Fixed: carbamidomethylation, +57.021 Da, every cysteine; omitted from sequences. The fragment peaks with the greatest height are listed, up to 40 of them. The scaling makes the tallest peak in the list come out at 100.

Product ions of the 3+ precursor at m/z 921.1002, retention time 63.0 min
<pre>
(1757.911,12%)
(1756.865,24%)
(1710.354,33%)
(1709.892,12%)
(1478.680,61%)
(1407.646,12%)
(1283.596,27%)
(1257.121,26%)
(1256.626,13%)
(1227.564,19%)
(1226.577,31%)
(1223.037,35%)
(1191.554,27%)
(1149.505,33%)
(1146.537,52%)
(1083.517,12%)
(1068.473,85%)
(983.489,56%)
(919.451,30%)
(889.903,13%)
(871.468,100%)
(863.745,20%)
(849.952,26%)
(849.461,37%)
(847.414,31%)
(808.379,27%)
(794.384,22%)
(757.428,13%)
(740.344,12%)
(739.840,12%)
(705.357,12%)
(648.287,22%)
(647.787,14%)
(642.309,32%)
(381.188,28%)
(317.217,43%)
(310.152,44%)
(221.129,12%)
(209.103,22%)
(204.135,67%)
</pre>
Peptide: ATHATDAERDPELAHYFEENFLGK
ID confidence: probable, 90%
Chemical formula: C122H177N33O41
Backbone bonds with an ion: 11 of 23
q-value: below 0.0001
Protein match: Ferritin light chain (Fer2LCH, Q9VA83)
Residues: 166-189
Taxon: Drosophila melanogaster
Residues whose order the peaks leave open: A1-H3, T5-D10, P11-E12, F17-N20, G23-K24
Identified fragments: {"1068.473": "b10", "204.135": "y2", "1478.680": "b14", "983.489": "y8", "1146.537": "y9", "310.152": "b3", "317.217": "y3", "1223.037": "b21 2+", "1149.505": "b20 2+", "642.309": "y10 2+", "847.414": "y14 2+", "1226.577": "y21 2+", "381.188": "b4", "1283.596": "y10", "808.379": "b15 2+", "648.287": "b12 2+ 13C", "209.103": "int. HA", "647.787": "b12 2+", "889.903": "b16 2+", "1407.646": "b13", "740.344": "b14 2+ 13C", "739.840": "b14 2+"}

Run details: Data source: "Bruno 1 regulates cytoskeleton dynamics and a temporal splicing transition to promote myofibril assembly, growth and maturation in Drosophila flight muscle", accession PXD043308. Material from Drosophila melanogaster was analysed. Experimental condition: material: flight muscle. The peptides result from digestion with trypsin. Precursors were fragmented using HCD; instrument: Q Exactive HF.